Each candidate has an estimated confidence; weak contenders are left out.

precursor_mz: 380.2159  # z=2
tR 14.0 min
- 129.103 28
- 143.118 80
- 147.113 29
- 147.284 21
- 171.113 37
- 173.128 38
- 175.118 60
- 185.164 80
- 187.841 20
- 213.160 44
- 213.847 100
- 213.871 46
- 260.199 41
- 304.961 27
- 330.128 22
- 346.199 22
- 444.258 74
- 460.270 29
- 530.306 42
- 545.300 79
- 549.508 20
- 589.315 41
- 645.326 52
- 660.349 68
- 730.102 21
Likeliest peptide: VAEAELK
Match confidence: almost certain
Modified residues: none
Elemental formula: C33H58N8O12
Calculated monoisotopic mass: 758.4174 Da
Matched intensity: 33%
Backbone bonds with an ion: 5 of 6
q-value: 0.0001
Precursor neutral mass: 758.417 Da
Order not shown by the fragments: A4-E5
Assignments: y1-H2O 129.103, a2 143.118, y1 147.113, b2 171.113, y2 260.199, int. EAE 330.128, y4 460.270, y5 589.315, y6 660.349

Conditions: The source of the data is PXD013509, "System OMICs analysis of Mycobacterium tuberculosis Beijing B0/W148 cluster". The biological material was derived from Mycobacterium tuberculosis. Conditions of this sample: material: cells; medium: Middlebrook 7H9 with OADC; extract: whole-cell lysate, in-gel trypsin digest. The peptides come from proteins digested with trypsin. The measurements were made on Q Exactive.